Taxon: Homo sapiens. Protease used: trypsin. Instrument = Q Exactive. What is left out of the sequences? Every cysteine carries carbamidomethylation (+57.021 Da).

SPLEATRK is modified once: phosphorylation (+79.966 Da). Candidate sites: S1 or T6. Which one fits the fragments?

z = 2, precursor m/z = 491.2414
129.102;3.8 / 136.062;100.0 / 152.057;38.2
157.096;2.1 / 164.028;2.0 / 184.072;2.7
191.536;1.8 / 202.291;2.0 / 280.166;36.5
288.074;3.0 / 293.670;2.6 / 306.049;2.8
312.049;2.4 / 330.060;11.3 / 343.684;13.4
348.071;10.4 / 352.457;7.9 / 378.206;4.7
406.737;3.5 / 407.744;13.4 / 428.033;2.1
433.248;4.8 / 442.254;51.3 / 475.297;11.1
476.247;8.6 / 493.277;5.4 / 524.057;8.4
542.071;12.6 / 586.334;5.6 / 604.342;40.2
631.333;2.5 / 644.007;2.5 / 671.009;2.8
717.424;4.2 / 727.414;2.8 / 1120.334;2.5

Result: site S1, S[Phospho]PLEATRK. S1, not T6, is consistent with y7^2 at 407.744, y4 at 475.297 and y5 at 604.342.

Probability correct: 99%
Fragment matches: y1-H2O 129.10, b3-H3PO4 280.17, y5-H2O^2 293.67, y7^2 407.74, p-H3PO4^2 442.25, y4 475.30, y5-H2O 586.33, y5 604.34, y6 717.42